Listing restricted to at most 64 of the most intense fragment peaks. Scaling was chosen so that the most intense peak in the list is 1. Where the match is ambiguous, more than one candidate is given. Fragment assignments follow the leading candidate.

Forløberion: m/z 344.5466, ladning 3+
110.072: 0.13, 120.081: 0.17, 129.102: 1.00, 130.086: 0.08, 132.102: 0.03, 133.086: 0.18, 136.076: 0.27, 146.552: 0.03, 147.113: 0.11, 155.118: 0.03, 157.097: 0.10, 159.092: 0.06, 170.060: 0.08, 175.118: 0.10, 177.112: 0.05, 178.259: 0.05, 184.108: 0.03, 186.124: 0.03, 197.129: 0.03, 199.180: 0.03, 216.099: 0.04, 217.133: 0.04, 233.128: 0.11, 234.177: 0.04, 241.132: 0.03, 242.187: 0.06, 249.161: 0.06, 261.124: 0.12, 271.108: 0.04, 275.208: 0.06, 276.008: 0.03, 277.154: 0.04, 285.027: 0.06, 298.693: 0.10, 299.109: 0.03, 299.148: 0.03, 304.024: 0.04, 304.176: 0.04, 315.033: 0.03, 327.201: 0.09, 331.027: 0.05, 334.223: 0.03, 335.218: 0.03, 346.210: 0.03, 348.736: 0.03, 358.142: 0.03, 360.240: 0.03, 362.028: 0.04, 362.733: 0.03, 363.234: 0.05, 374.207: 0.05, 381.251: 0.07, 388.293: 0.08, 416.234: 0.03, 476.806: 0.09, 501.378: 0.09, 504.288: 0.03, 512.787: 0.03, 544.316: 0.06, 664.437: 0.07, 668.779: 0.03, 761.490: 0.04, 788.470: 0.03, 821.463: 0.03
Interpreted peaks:
147.11	y1 +K
275.21	y2 +K
388.29	y3 +L
501.38	y4 +I
664.44	y5 +Y
761.49	y6 +P
381.25	y6^2
157.10	b2 +GV
130.09	y1-NH3
129.10	a2
233.13	int. PY-CO
242.19	int. LK
249.16	int. YI-CO
261.12	int. PY
277.15	int. YI
374.21	int. PYI
136.08	Y immonium
Assignment: GVNPYILKK (0.99)
Calculated mass: 1030.6175 Da
Share of listed intensity explained: 51%
Cleavages seen: 7 of 8
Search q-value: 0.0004
Protein: Ubiquinol-cytochrome c reductase complex assembly factor 1 (UQCC1, Q9NVA1)
Position in protein: 191-199
Organism: Homo sapiens
Measured neutral mass: 1030.618 Da
Residues whose order the peaks leave open: G1-V2

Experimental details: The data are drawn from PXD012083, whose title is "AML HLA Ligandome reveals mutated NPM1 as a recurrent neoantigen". Sample species: Homo sapiens. Sample details: clinical group: acute myeloid leukemia; extract: HLA-bound peptides (immunoprecipitation). Which protease was used? None; the peptides were measured undigested. Fragmentation = HCD.